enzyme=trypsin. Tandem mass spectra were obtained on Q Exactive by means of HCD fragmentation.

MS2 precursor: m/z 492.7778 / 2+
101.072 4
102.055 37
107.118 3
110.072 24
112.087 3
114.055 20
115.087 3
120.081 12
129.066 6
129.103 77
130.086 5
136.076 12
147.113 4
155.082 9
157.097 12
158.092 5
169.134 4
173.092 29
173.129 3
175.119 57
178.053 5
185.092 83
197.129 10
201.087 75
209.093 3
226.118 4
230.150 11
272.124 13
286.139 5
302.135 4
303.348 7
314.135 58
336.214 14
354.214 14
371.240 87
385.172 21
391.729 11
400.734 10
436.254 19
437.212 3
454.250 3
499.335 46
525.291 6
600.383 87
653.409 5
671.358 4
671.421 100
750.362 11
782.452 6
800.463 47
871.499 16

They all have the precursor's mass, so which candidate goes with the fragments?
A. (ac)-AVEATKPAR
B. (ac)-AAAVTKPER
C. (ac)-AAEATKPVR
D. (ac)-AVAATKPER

C, that is, (ac)-AAEATKPVR. Count the b and y ions that match: 4 for A, 7 for B, 14 for C and 4 for D.

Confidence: confident
Peak assignments:
671.421 y6
371.240 y3
600.383 y5
185.092 b2
201.087 internal-AE
314.135 b3
175.119 y1
800.463 y7
499.335 y4
102.055 E immonium
173.092 internal-AT
385.172 b4
114.055 b1
436.254 y8++
871.499 y8
336.214 y6++
354.214 y3-NH3
272.124 internal-AEA
157.097 a2
391.729 y7-H2O++
230.150 internal-TK
400.734 y7++
197.129 internal-PV
155.082 internal-AT-H2O
782.452 y7-H2O
286.139 a3
653.409 y6-H2O
158.092 y1-NH3
169.134 internal-PV-CO
302.135 internal-EAT
112.087 R-NH3 immonium